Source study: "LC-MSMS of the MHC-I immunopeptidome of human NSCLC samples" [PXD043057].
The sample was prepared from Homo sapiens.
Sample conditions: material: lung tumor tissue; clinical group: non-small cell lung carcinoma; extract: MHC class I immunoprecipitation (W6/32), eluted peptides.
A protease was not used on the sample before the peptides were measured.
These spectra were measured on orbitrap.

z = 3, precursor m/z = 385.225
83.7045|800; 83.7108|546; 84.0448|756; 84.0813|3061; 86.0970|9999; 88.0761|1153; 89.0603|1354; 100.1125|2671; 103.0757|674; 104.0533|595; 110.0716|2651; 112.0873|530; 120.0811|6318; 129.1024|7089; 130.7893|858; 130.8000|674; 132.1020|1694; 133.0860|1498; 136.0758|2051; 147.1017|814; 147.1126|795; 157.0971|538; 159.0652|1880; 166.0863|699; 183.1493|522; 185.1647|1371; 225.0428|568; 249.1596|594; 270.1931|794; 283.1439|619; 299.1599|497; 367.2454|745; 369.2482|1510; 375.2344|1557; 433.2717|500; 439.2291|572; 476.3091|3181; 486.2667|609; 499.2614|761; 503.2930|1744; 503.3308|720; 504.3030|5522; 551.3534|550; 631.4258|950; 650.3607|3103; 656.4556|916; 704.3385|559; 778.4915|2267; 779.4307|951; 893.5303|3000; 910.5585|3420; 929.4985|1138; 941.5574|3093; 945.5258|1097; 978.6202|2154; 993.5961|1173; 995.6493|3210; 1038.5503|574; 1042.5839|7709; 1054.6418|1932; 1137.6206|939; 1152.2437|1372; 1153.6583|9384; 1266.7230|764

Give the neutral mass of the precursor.
M = (m/z − 1.00728) × 3 = 1152.653 Da.

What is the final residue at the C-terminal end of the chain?
Arginine [R].

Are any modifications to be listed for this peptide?
Nope.

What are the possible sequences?
RLPHFQLSR (near certain, 99%)

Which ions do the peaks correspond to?
y3: 375.2344
y4: 503.2930
y5: 650.3607
b2: 270.1931
b3: 367.2454
b4: 504.3030
b6: 779.4307
y4-NH3: 486.2667
a4: 476.3091
prec: 1153.6583
imm. Q-NH3: 84.0448
imm. L/I: 86.0970
imm. H: 110.0716
imm. R-NH3: 112.0873
imm. F: 120.0811
Further peaks fit a co-eluting peptide: VLYFKLRSK (3+), giving y1 147.1126, y4 503.3308, y5 631.4258, y6 778.4915, y7 941.5574, y8 1054.6418